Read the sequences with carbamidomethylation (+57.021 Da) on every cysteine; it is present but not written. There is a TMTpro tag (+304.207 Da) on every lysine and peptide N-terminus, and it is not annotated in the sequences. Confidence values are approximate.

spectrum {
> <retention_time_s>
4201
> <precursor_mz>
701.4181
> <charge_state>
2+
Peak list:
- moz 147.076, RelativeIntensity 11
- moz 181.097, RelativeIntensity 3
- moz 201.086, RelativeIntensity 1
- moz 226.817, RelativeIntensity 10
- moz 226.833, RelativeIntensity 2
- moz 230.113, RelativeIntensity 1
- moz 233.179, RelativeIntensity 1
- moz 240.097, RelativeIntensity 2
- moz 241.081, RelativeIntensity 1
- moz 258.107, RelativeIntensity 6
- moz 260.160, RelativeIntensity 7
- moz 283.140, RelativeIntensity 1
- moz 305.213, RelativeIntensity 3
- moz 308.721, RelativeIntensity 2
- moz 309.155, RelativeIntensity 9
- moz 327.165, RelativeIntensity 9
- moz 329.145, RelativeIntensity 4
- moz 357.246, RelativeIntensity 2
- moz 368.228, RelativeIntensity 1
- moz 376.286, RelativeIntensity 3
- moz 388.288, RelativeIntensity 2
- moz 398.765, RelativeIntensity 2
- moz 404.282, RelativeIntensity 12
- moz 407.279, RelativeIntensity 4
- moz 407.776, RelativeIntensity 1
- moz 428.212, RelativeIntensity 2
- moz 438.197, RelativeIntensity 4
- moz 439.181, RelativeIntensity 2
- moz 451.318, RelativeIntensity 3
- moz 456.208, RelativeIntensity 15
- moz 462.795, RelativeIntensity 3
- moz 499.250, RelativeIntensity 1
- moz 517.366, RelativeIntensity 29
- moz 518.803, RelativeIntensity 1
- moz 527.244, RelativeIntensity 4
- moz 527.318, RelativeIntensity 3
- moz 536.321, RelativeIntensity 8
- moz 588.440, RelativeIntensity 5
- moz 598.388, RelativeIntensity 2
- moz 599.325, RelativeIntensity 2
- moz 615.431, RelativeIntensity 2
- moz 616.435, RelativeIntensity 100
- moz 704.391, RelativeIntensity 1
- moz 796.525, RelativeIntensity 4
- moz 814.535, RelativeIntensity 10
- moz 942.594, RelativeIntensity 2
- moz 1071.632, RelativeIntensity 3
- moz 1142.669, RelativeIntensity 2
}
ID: VLVPTQEAIQ [0.99]
Molecular formula: C57[13C]7H109N13[15N]2O19; Calculated mass: 1400.8200 Da; Intensity explained: 79%; Backbone bonds with an ion: 8 of 9; Cleavage: one end was not made by the enzyme
Ions assigned: b3 at 616.44 | b2 at 517.37 | PTQE internal at 456.21 | b1 at 404.28 | y1 at 147.08 | b5 at 814.54 | PTQ-H2O internal at 309.16 | PTQ internal at 327.17 | y2 at 260.16 | QE internal at 258.11 | a3 at 588.44 | PTQEA internal at 527.24 | b5-H2O at 796.53 | QEA internal at 329.15 | a1 at 376.29 | cleaved tag at 305.21 | b7 at 1071.63 | b8 at 1142.67 | QE-H2O internal at 240.10 | b6 at 942.59 | TQ internal at 230.11 | EA internal at 201.09

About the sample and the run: The peptides result from digestion with trypsin. What were the spectra measured on? Orbitrap Fusion Lumos.